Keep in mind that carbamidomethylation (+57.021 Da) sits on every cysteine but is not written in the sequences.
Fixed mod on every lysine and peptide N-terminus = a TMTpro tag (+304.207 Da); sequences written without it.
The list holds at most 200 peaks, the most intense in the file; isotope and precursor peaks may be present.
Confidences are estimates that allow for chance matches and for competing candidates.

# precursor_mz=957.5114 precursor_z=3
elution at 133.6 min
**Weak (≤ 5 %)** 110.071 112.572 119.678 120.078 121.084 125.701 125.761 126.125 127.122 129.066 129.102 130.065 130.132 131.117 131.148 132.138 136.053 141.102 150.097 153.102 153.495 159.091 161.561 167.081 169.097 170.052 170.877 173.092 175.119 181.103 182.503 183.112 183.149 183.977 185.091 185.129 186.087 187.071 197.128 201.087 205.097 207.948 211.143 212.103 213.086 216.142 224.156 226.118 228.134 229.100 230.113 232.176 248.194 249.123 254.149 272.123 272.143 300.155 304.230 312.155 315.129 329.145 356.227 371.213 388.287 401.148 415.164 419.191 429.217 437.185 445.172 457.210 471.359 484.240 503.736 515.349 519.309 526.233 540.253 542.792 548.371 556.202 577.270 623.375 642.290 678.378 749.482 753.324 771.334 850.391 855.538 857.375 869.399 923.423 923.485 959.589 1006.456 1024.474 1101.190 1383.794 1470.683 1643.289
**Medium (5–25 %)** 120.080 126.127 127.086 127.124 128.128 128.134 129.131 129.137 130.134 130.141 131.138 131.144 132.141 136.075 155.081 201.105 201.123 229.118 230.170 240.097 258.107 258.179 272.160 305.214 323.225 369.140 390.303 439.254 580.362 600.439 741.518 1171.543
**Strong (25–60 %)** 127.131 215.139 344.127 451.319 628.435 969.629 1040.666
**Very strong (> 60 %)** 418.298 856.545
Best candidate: LPIIDIAPMDIGGAEQEFGVDIGPV
P(correct): 90%
Alternative assignments: none
Precursor mass error: +0.6 ppm
Protein: Collagen alpha-1(II) chain (Col2a1, P28481)
Organism: Mus musculus
Order not fixed by the main ion series: P8-D10, I11-I22, P24-V25
Ions assigned:
215.139	y2
272.160	y3
418.298	b1
515.349	b2
628.435	b3
741.518	b4
856.545	b5
969.629	b6
1040.666	b7
1383.794	b10
197.128	y2-H2O
254.149	y3-H2O
390.303	a1
600.439	a3
127.086	internal GP-CO
129.066	internal GA
141.102	internal AP-CO
155.081	internal GP
169.097	internal AP
173.092	internal AE-CO
183.149	internal PI-CO
185.129	internal IA
186.087	internal GGA
201.087	internal AE
201.105	internal PM-CO
201.123	internal ID-CO
205.097	internal FG
211.143	internal PI
228.134	internal IGG
229.100	internal PM
229.118	internal ID
230.113	internal EQ-CO
240.097	internal EQ-H2O
258.107	internal EQ
272.123	internal GVD
300.155	internal DIA
315.129	internal GGAE
329.145	internal AEQ
344.127	internal PMD
415.164	internal APMD
419.191	internal FGVD
439.254	internal PIID
457.210	internal PMDI
623.375	internal PIIDIA
120.080	imm(F)
305.214	intact tag
126.125	reporter
126.127	reporter
127.122	reporter
127.124	reporter
127.131	reporter
128.128	reporter
128.134	reporter
129.131	reporter
129.137	reporter
130.132	reporter
130.134	reporter
130.141	reporter
131.138	reporter
131.144	reporter
131.148	reporter
132.138	reporter
132.141	reporter
121.084	imm(F) 13C
216.142	y2 13C

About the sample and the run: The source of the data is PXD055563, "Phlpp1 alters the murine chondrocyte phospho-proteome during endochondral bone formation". Taxonomy: Mus musculus. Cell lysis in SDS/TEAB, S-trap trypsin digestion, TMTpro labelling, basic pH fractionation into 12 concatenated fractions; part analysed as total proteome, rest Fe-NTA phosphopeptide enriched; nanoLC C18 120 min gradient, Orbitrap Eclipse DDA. Sample conditions: material: chondrocytes; extract: total protein (unenriched); fraction: 05. Digestion was done with trypsin.